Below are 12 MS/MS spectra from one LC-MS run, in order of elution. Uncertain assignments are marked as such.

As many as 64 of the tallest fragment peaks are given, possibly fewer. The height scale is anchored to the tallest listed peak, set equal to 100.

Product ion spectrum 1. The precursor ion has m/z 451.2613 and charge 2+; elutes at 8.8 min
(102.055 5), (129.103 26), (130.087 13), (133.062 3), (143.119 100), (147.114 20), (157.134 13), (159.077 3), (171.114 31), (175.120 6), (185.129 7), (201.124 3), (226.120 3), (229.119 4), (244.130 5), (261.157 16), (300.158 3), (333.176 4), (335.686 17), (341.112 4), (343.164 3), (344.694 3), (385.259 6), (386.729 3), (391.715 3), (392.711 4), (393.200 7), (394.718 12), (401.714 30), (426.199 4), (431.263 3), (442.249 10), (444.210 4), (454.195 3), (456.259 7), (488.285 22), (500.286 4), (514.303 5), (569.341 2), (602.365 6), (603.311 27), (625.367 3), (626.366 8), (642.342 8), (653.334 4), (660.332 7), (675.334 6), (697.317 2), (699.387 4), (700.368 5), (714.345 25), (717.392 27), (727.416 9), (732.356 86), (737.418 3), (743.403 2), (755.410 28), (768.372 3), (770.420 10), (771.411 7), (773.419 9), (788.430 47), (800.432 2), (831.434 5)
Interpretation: LADRLGEK, probability 99%
Explained intensity: 34%
Bond coverage: 7 of 7
Fragment annotation:
147.114	y1
333.176	y3
602.365	y5
717.392	y6
788.430	y7
394.718	y7^2+
185.129	b2
300.158	b3
456.259	b4
569.341	b5
626.366	b6
755.410	b7
129.103	y1-H2O
130.087	y1-NH3
699.387	y6-H2O
700.368	y6-NH3
770.420	y7-H2O
157.134	a2
727.416	a7
102.055	imm E

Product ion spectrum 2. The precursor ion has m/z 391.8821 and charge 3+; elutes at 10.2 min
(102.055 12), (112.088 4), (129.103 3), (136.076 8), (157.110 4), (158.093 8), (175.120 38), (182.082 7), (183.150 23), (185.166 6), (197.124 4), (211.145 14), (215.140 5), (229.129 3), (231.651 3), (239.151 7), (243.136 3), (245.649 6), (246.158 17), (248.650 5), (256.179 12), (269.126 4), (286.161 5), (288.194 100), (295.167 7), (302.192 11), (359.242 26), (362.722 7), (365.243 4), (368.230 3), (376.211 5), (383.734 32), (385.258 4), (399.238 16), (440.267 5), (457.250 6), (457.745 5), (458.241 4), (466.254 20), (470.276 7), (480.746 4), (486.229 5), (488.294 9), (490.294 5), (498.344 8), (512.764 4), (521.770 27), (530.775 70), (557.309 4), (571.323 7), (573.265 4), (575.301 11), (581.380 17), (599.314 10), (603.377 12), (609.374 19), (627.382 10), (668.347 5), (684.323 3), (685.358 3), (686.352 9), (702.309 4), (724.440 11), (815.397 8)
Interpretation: LERAESELAR, probability 99%
Explained intensity: 42%
Bond coverage: 9 of 9
Fragment annotation:
175.120	y1
246.158	y2
359.242	y3
466.254	y8^2+
530.775	y9^2+
243.136	b2
399.238	b3
470.276	b4
599.314	b5
686.352	b6
815.397	b7
157.110	y1-H2O
158.093	y1-NH3
229.129	y2-NH3
557.309	y5-H2O
457.250	y8-H2O^2+
457.745	y8-NH3^2+
521.770	y9-H2O^2+
215.140	a2
571.323	a5
102.055	imm E
112.088	imm R-NH3

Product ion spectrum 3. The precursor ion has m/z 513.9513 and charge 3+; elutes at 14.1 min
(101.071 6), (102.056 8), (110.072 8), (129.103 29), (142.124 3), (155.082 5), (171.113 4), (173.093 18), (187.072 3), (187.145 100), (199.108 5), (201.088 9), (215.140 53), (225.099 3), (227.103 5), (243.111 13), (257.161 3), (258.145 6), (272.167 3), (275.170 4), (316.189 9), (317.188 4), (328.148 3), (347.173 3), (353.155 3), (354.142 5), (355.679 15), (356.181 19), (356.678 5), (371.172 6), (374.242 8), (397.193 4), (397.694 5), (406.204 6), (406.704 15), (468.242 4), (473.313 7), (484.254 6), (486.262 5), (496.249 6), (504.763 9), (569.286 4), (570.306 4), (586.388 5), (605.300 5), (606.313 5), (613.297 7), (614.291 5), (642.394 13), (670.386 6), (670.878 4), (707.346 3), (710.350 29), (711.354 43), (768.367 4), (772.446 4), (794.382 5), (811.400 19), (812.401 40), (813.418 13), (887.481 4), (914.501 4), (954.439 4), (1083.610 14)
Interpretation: AEGAKPVDGELVVQK, probability 90%
Explained intensity: 20%
Bond coverage: 8 of 14
Fragment annotation:
275.170	y2
374.242	y3
473.313	y4
586.388	y5
772.446	y7
887.481	y8
1083.610	y10
670.386	y13^2+
201.088	b2
954.439	b10
129.103	y1-H2O
257.161	y2-H2O
258.145	y2-NH3
173.093	a2
101.071	imm Q
102.056	imm E

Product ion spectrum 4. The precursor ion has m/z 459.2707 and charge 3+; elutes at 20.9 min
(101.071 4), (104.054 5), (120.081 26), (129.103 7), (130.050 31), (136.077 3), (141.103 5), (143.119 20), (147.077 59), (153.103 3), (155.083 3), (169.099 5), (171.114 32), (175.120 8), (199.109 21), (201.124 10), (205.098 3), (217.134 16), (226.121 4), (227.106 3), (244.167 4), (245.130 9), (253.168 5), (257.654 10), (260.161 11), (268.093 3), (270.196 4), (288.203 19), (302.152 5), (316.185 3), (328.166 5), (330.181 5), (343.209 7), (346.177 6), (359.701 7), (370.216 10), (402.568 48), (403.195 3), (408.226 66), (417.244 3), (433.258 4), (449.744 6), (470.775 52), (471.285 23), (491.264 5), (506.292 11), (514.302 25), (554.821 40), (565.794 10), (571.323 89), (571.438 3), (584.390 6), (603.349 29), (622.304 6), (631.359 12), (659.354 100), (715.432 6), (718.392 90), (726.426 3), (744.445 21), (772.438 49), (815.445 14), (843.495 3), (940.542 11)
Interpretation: GLPPAPQMIKAPR, probability 99%
Explained intensity: 27%
Bond coverage: 9 of 12
Fragment annotation:
175.120	y1
343.209	y3
584.390	y5
715.432	y6
843.495	y7
940.542	y8
470.775	y8^2+
506.292	y9^2+
554.821	y10^2+
370.216	y10^3+
603.349	y11^2+
402.568	y11^3+
171.114	b2
153.103	b2-H2O
143.119	a2
491.264	internal PPAPQ
622.304	internal PPAPQM
101.071	imm Q
104.054	imm M

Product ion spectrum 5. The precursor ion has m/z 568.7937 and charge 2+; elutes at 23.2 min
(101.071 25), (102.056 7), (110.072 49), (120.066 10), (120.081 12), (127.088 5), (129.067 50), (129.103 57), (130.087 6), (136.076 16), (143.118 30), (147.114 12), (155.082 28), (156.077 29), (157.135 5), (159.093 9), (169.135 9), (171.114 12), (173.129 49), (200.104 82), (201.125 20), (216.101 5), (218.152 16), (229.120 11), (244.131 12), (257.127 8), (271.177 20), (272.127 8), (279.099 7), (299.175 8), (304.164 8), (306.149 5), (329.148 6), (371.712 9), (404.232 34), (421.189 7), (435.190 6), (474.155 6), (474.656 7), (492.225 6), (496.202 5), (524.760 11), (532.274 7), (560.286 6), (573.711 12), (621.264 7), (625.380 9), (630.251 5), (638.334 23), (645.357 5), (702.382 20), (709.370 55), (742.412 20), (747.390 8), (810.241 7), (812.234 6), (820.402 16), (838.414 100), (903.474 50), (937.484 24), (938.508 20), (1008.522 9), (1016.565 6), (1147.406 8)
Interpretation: GAAVEAAYWAK, probability 99%
Explained intensity: 59%
Bond coverage: 8 of 10
Fragment annotation:
147.114	y1
218.152	y2
404.232	y3
638.334	y5
709.370	y6
838.414	y7
937.484	y8
1008.522	y9
129.067	b2
200.104	b3
299.175	b4
129.103	y1-H2O
130.087	y1-NH3
201.125	y2-NH3
820.402	y7-H2O
101.071	a2
271.177	a4
560.286	parent-NH3^2+
143.118	internal AV-CO
171.114	internal AV
229.120	internal VE
272.127	internal EAA
306.149	internal AAY
421.189	internal AYW
435.190	internal EAAY
492.225	internal AAYW
102.056	imm E
136.076	imm Y
159.093	imm W

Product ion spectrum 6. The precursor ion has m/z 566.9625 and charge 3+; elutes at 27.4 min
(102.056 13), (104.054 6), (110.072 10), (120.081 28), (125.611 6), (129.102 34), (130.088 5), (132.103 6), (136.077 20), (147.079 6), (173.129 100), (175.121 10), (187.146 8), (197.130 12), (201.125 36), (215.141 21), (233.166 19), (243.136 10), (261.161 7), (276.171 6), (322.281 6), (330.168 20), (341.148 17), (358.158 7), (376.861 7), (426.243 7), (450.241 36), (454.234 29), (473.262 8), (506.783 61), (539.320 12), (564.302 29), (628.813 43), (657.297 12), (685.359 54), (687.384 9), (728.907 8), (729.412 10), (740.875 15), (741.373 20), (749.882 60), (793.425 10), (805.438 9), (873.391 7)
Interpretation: SLELEDLPDEAGVRR, probability 99%
Explained intensity: 63%
Bond coverage: 8 of 14
Fragment annotation:
175.121	y1
687.384	y6
450.241	y8^2+
506.783	y9^2+
564.302	y10^2+
628.813	y11^2+
685.359	y12^2+
749.882	y13^2+
201.125	b2
330.168	b3
740.875	y13-H2O^2+
741.373	y13-NH3^2+
173.129	a2
215.141	internal LE-CO
243.136	internal LE
102.056	imm E

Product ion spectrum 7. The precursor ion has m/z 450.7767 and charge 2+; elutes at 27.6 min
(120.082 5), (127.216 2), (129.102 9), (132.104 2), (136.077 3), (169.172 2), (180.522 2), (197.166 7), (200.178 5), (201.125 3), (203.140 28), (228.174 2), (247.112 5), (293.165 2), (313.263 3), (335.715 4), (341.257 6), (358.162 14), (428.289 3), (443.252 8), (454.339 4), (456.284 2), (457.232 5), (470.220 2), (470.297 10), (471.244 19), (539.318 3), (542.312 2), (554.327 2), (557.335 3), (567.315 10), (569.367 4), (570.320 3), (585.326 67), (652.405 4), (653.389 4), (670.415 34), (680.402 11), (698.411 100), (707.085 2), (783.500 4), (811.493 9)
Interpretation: KVLEDILA, probability 99%
Explained intensity: 80%
Bond coverage: 6 of 7
Fragment annotation:
203.140	y2
228.174	b2
341.257	b3
470.297	b4
585.326	b5
293.165	b5^2+
698.411	b6
811.493	b7
567.315	b5-H2O
680.402	b6-H2O
200.178	a2
313.263	a3
557.335	a5
670.415	a6
783.500	a7
358.162	internal LED
457.232	internal VLED
471.244	internal LEDI

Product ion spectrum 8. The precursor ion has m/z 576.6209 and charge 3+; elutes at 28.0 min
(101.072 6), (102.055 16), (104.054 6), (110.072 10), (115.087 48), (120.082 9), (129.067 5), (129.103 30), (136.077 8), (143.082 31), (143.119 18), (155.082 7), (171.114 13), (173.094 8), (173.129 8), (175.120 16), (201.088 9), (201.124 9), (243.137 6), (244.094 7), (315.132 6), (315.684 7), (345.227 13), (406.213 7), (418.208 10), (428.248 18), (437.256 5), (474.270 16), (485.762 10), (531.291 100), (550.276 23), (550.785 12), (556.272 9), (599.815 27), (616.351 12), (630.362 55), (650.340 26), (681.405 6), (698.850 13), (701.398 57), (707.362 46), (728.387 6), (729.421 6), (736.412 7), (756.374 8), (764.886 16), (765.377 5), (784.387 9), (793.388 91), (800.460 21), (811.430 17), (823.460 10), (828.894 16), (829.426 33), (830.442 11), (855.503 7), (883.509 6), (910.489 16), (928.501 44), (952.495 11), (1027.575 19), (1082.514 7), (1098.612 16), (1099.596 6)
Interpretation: AAGDNTVEDYVRYVR, probability 99%
Explained intensity: 40%
Bond coverage: 11 of 14
Fragment annotation:
175.120	y1
437.256	y3
428.248	y6^2+
485.762	y7^2+
550.276	y8^2+
599.815	y9^2+
650.340	y10^2+
707.362	y11^2+
764.886	y12^2+
793.388	y13^2+
828.894	y14^2+
143.082	b2
315.132	b4
952.495	y7-H2O
698.850	y11-NH3^2+
756.374	y12-NH3^2+
784.387	y13-H2O^2+
115.087	a2
244.094	internal AGD
102.055	imm E
136.077	imm Y

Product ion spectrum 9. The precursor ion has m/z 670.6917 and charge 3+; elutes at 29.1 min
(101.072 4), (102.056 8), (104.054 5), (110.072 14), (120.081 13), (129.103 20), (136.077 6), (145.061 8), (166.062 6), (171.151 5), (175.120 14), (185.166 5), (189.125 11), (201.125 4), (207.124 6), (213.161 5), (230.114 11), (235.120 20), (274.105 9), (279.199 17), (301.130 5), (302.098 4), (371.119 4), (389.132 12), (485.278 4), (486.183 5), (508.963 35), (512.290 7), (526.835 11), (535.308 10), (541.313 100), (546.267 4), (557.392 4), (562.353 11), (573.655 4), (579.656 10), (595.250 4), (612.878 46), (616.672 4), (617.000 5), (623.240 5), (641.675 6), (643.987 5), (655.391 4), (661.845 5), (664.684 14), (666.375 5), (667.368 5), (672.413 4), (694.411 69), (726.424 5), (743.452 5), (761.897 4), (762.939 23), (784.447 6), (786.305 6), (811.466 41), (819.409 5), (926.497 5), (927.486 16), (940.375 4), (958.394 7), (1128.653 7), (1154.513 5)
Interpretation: SGEDPHYTAPVLADIIRR, probability 99%
Explained intensity: 58%
Bond coverage: 14 of 17
Fragment annotation:
175.120	y1
557.392	y4
279.199	y4^2+
672.413	y5
743.452	y6
526.835	y9^2+
562.353	y10^2+
612.878	y11^2+
694.411	y12^2+
762.939	y13^2+
811.466	y14^2+
579.656	y15^3+
641.675	y17^3+
145.061	b2
274.105	b3
389.132	b4
486.183	b5
623.240	b6
786.305	b7
958.394	b9
1154.513	b11
655.391	y5-NH3
726.424	y6-NH3
371.119	b4-H2O
940.375	b9-H2O
595.250	a6
664.684	parent-H2O^3+
185.166	internal VL-CO
207.124	internal PH-CO
213.161	internal VL
235.120	internal PH
301.130	internal HY
302.098	internal GED
102.056	imm E
110.072	imm H
136.077	imm Y

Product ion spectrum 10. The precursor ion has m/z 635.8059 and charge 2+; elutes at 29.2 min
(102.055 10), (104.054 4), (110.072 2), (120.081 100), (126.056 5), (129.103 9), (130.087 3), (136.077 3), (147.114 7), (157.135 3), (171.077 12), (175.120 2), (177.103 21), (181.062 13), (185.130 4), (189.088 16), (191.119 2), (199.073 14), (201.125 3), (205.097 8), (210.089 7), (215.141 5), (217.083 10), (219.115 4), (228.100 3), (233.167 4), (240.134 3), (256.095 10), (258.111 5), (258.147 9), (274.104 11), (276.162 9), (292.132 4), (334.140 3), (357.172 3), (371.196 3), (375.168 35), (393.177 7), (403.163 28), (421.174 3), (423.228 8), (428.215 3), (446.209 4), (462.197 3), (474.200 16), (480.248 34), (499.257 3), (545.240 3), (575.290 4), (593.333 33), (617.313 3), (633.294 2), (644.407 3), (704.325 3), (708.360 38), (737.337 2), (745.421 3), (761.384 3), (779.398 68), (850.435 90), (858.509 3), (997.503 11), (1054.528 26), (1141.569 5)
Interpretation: ESGFAADIGFEK, probability 99%
Explained intensity: 80%
Bond coverage: 10 of 11
Fragment annotation:
147.114	y1
423.228	y3
480.248	y4
593.333	y5
708.360	y6
779.398	y7
850.435	y8
997.503	y9
499.257	y9^2+
1054.528	y10
1141.569	y11
217.083	b2
274.104	b3
421.174	b4
129.103	y1-H2O
130.087	y1-NH3
258.147	y2-H2O
761.384	y7-H2O
199.073	b2-H2O
256.095	b3-H2O
403.163	b4-H2O
474.200	b5-H2O
545.240	b6-H2O
102.055	a1
189.088	a2
393.177	a4
177.103	internal GF-CO
191.119	internal FA-CO
205.097	internal GF
219.115	internal FA
258.111	internal AAD
292.132	internal SGF
334.140	internal GFE
371.196	internal AADI
120.081	imm F

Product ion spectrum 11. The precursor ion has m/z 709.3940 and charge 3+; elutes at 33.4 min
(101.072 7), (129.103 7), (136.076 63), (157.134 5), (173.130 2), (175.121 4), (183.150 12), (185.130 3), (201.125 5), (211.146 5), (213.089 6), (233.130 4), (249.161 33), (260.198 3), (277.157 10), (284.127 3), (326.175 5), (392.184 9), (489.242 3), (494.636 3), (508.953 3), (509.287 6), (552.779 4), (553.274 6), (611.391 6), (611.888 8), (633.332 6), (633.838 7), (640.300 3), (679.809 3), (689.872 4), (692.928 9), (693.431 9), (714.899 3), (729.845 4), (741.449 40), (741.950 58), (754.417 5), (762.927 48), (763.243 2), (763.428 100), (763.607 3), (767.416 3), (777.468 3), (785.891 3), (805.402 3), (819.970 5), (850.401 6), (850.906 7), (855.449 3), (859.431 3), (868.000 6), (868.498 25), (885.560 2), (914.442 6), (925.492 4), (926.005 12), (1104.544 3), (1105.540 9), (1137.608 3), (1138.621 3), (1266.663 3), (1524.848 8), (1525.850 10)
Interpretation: YLDPIPGEIQDERVLQIK, probability 65% or something unlisted, probability 35%
Fragment annotation:
260.198	y2
885.560	y7
1524.848	y13
762.927	y13^2+
868.000	y15^2+
277.157	b2
392.184	b3
489.242	b4
129.103	y1-H2O
754.417	y13-NH3^2+
249.161	a2
284.127	internal PGE
326.175	internal LDP
640.300	internal PGEIQD
101.072	imm Q
136.076	imm Y
1525.850	y13 M+1

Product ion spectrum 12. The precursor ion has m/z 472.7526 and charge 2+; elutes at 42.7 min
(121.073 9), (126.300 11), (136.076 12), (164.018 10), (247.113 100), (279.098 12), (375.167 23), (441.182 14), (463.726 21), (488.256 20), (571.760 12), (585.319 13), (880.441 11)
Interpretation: NPYLPLPM, probability 70% or something unlisted, probability 30%
Fragment annotation:
247.113	y2
375.167	b3
488.256	b4
136.076	imm Y

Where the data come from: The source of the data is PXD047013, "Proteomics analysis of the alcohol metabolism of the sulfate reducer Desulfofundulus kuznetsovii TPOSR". Sample from Desulfofundulus sp. TPOSR. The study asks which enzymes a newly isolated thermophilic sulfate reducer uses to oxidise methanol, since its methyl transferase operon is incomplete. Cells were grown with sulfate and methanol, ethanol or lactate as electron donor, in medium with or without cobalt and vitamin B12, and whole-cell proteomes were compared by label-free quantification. Recorded for this sample: strain: TPOSR (DSM 110707); genome: GCF_011393055.1; material: cells; time: mid-exponential phase. Protease for the digest: trypsin. Tandem mass spectra were obtained on Orbitrap Exploris 480 by means of HCD fragmentation.